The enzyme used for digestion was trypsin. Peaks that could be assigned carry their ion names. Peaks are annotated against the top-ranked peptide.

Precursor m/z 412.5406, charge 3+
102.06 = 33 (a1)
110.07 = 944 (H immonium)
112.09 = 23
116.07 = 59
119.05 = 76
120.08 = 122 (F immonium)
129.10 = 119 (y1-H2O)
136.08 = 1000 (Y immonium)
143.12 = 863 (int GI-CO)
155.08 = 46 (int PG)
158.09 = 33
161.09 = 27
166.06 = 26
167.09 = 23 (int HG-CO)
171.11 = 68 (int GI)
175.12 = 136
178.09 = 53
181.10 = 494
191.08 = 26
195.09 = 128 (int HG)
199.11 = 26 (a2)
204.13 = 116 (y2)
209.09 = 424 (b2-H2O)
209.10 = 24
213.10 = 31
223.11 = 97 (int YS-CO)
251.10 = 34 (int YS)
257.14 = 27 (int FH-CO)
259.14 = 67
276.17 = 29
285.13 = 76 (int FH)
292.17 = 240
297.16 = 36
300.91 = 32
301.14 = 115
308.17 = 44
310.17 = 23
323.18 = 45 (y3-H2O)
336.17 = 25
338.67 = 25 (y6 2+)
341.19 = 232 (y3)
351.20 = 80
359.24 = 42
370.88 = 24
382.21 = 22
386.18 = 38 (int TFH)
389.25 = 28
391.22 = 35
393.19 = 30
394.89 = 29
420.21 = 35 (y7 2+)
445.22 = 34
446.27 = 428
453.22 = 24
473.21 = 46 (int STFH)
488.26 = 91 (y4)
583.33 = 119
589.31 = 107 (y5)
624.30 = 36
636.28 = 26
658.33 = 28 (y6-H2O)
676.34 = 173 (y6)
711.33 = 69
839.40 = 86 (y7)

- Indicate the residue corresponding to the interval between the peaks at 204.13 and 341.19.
  The residue matching the gap of 137.06 is histidine (H), residue mass 137.06.

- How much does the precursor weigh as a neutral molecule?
  1234.600 Da, from (m/z − 1.00728) × 3.

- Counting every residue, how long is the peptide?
  The peptide is 11 residues long.

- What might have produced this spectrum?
  EPGIYSTFHGK
Certainty: almost certain

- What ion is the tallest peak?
  Peak at m/z 136.08, assigned Y immonium: the immonium ion of tyrosine.

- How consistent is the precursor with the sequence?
  theoretical_mz=412.5400; error=+1.4 ppm.

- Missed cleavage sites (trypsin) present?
  No missed cleavages.